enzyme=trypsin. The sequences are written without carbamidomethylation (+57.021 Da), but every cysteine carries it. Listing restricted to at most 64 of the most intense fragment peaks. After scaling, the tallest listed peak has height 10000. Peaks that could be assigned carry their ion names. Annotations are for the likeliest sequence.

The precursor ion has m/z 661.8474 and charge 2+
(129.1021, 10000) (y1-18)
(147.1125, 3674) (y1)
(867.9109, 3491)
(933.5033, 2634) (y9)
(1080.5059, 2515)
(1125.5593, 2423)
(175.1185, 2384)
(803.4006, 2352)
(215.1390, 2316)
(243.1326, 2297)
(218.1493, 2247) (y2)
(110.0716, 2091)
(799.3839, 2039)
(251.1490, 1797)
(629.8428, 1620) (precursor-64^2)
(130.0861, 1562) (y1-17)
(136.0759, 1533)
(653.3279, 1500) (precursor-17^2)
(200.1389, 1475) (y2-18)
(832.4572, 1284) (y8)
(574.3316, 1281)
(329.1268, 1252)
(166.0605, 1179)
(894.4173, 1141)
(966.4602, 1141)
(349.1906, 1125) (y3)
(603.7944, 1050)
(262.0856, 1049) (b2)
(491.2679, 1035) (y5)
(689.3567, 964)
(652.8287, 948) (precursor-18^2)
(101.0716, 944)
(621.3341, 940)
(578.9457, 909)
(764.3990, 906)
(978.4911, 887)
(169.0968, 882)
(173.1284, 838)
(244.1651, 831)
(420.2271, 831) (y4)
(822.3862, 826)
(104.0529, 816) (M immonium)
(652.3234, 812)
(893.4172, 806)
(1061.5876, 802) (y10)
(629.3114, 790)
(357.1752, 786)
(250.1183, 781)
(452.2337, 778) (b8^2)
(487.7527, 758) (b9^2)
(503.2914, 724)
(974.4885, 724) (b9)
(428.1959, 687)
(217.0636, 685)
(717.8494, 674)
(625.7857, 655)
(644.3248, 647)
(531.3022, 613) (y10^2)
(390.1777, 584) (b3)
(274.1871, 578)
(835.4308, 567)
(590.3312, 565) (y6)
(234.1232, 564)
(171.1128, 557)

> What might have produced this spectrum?
M(ox)NKTELVAAMAK
Confidence: very high, 99%